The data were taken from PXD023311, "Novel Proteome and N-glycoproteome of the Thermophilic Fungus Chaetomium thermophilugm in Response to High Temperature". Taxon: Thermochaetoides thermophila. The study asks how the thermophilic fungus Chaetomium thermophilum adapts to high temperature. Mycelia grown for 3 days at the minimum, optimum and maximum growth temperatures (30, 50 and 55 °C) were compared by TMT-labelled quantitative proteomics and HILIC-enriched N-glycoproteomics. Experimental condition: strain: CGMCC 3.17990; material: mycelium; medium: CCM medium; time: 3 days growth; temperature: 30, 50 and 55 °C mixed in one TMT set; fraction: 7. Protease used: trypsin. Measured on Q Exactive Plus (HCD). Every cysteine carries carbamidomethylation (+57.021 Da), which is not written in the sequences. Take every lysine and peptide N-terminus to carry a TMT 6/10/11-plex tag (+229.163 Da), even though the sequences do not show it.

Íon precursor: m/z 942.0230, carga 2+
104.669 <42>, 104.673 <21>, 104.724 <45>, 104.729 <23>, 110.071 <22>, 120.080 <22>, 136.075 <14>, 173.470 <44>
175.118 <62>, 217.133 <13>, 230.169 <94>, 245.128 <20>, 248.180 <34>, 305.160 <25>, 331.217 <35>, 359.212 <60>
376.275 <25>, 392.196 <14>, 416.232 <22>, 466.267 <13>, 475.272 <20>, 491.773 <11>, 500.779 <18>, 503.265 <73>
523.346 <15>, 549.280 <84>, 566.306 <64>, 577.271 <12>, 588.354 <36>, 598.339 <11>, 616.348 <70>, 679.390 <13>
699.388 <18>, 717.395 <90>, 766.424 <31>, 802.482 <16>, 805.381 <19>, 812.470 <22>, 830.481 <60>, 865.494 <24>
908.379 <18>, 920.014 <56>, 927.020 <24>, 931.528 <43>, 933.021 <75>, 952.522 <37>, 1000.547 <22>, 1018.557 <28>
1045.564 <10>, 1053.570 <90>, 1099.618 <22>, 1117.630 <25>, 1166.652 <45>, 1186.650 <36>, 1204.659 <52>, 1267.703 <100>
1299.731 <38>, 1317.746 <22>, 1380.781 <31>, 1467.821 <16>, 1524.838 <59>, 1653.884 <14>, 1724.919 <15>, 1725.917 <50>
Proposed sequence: Q[+0.9840]GSITITSVSLPFFR
Confidence: very high, 99%
Mods: deamidation on Q1; Matched intensity: 76%; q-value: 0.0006; Neutral mass: 1882.031 Da
Peaks accounted for:
- imm(F), 120.080
- y1, 175.118
- internal PF-CO, 217.133
- tag ion, 230.169
- internal PF, 245.128
- y2-NH3, 305.160
- a1, 331.217
- b1, 359.212
- internal PFF, 392.196
- b2, 416.232
- a3, 475.272
- b3, 503.265
- y4-NH3, 549.280
- y4, 566.306
- a4, 588.354
- b4-H2O, 598.339
- b4, 616.348
- y5, 679.390
- b5-H2O, 699.388
- b5, 717.395
- y6, 766.424
- a6, 802.482
- b6-H2O, 812.470
- b6, 830.481
- y7, 865.494
- b7, 931.528
- precursor-H2O++, 933.021
- y8, 952.522
- b8-H2O, 1000.547
- b8, 1018.557
- y9, 1053.570
- b9-H2O, 1099.618
- b9, 1117.630
- y10, 1166.652
- b10-H2O, 1186.650
- b10, 1204.659
- y11, 1267.703
- b11-H2O, 1299.731
- b11, 1317.746
- y12, 1380.781
- y13, 1467.821
- y14, 1524.838